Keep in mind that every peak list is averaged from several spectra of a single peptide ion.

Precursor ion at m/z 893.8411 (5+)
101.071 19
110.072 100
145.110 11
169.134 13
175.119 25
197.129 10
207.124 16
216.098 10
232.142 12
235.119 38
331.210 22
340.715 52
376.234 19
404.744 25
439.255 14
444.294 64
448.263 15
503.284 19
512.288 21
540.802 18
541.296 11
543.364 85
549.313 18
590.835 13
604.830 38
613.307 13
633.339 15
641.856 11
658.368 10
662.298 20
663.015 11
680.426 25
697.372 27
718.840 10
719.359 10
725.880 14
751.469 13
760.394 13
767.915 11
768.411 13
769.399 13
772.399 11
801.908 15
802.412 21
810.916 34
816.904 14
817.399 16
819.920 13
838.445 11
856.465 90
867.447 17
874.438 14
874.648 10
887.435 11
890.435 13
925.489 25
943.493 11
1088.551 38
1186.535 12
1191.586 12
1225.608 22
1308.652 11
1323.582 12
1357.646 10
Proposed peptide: (itraq4)-SVLVHAGSQGQGQGSTLPHTSSASQQASPVIHYS(ph)PTNQQLR, probability 0.98
Monoisotopic mass: 4464.1694 Da | Intensity explained: 85% | Bonds covered: 24 of 40 | From protein: Nuclear factor of activated T-cells, cytoplasmic 2 (Nfatc2, Q60591) | Residues: 785-825 | Organism: Mus musculus
Fragment ions:
y1	175.119
y5	658.368
y7	856.465
y9	1186.535
y10	1323.582
y10(2+)	662.298
y11(2+)	718.840
y13(2+)	816.904
y24(2+)	1357.646
b1	232.142
b2	331.210
b3	444.294
b4	543.364
b5	680.426
b5(2+)	340.715
b6(2+)	376.234
b7(2+)	404.744
b8(2+)	448.263
b9(2+)	512.288
b10(2+)	540.802
b11(2+)	604.830
b12(2+)	633.339
b13(2+)	697.372
b14(2+)	725.880
b15(2+)	769.399
b16(2+)	819.920
y8-H3PO4	925.489
y9-H3PO4	1088.551
y10-H3PO4	1225.608
y10-H3PO4(2+)	613.307
y13-H3PO4(2+)	767.915
y24-H3PO4(2+)	1308.652
b8-H2O(2+)	439.255
b9-H2O(2+)	503.284
b15-H2O(2+)	760.394
b16-H2O(2+)	810.916
p-NH3(5+)	890.435
internal PV-CO	169.134
internal PV	197.129
internal PH-CO	207.124
internal SQ	216.098
internal PH	235.119
imm. Q	101.071
imm. H	110.072
tag ion	145.110
b10(2+)+i	541.296
y13-H3PO4(2+)+i	768.411
y13(2+)+i	817.399

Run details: The biological material was derived from Mus musculus. Fragmentation mode: HCD.